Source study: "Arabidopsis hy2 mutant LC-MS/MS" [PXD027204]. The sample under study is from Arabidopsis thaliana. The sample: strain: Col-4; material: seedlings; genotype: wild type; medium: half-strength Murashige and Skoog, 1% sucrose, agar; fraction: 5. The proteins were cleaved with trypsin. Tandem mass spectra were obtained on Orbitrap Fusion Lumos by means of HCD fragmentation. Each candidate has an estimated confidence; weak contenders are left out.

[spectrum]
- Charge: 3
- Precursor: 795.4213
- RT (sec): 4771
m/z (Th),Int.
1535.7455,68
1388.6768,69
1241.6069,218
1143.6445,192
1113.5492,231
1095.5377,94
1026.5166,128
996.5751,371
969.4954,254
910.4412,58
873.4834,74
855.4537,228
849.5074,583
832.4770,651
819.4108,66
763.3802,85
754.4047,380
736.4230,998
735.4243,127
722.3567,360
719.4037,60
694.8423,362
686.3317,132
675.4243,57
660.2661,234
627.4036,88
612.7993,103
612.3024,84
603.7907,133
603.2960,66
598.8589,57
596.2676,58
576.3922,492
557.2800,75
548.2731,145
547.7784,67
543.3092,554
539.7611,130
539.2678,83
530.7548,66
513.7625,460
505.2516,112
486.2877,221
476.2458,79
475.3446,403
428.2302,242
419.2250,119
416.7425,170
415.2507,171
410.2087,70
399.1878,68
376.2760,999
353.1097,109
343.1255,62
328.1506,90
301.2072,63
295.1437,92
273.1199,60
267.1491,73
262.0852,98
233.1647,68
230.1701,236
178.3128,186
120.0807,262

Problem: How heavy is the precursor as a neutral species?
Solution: The neutral mass is 2383.242 Da, from (m/z − 1.00728) × 3.

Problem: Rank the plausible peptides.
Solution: [TMT6plex]-ANAGPNTNGSQFFIC[Carbamidomethyl]TVK[TMT6plex] (prob. 0.99)

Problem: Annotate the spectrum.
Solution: 120.0807 Imm-F, 230.1701 whole tag, 262.0852 C[Carbamidomethyl]T internal, 267.1491 FF-CO internal, 273.1199 TNG internal, 295.1437 FF internal, 301.2072 b1, 376.2760 y1, 415.2507 b2, 416.7425 y5-NH3++, 475.3446 y2, 486.2877 b3, 543.3092 b4, 576.3922 y3, 736.4230 y4, 754.4047 b6, 832.4770 y5-NH3, 849.5074 y5, 855.4537 b7, 969.4954 b8, 996.5751 y6, 1026.5166 b9, 1095.5377 b10-H2O, 1113.5492 b10, 1143.6445 y7, 1241.6069 b11, 1388.6768 b12, 1535.7455 b13

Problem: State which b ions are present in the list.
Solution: b1, b2, b3, b4, b6, b7, b8, b9, b10, b11, b12 and b13.